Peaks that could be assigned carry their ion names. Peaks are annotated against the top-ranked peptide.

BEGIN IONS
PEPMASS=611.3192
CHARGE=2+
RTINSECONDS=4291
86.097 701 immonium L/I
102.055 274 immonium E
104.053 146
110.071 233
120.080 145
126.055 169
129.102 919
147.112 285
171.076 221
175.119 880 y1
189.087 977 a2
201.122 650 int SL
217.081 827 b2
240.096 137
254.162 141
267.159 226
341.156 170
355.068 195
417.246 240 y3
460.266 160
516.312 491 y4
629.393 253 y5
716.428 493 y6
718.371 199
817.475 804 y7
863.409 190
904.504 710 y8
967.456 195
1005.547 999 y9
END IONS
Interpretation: SETSTSLVLER, 0.99
Modifications: none | Chemical formula: C50H88N14O21 | Precursor mass error: -0.8 ppm | Intensity explained: 69% | Bond coverage: 8 of 10 | Order not fixed by the main ion series: S1-E2, L9-E10

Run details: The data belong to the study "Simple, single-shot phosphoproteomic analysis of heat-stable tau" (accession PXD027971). Species listed for the study: Macaca mulatta and Rattus norvegicus. Sample details: material: dorsolateral prefrontal cortex; time: 28.6 years of age; age group: aged; extract: heat-stable fraction, total lysate (unenriched). Peptides were generated by digestion with trypsin. Instrument = Q Exactive.